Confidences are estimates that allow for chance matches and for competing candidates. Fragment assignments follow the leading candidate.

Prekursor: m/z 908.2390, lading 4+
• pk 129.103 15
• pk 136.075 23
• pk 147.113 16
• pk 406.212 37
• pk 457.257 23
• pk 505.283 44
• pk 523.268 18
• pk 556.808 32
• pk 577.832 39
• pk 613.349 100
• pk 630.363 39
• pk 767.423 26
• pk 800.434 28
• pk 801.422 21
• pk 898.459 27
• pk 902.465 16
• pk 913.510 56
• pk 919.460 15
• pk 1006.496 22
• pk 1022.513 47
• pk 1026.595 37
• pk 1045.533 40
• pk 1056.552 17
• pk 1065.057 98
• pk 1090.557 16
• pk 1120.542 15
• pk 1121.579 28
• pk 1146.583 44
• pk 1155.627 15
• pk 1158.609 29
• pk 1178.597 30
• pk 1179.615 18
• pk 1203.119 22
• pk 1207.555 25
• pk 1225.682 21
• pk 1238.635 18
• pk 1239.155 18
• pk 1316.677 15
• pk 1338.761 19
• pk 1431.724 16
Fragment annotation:
mz,ion
147.11,y1
406.21,y3
505.28,y4
919.46,y8
1006.50,y9
1120.54,y10
1207.56,y11
1065.06,y19++
1146.58,y20++
1203.12,y21++
1238.64,y22++
800.43,b7
913.51,b8
457.26,b8++
1026.60,b9
577.83,b10++
1225.68,b11
613.35,b11++
1338.76,b12
1155.63,b20++
129.10,y1-H2O
1056.55,y19-NH3++
136.08,imm. Y
First choice: SESNRLLLLQALYPNIKIENLSNSDDAIVMQK
Chance of being right: 0.90
Mods: none
Molecular formula: C158H265N43O52S
Precursor error: +3.7 ppm
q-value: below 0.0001
From protein: 3-phosphoshikimate 1-carboxyvinyltransferase (aroA, F0RDQ4)
Residues: 24-55
Protein's organism: Cellulophaga lytica
Observed mass: 3628.927 Da
Likely co-fragmented peptide: AMVQLHDNIVGIDSAIFMHPTVWK (3+), giving y5 630.36, y6 767.42, y7 898.46, b9 1022.51, y8 1045.53, b10 1121.58, y9 1158.61, b11 1178.60, y11 1316.68

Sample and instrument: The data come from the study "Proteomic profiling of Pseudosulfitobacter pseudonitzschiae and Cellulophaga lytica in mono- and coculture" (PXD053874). The study's record names Cellulophaga lytica and Pseudosulfitobacter pseudonitzschiae. Sample conditions: material: cells from agar colonies; medium: RMAR agar (1.2% agar). The sample was digested using trypsin. Acquired on Orbitrap Exploris 480 with HCD.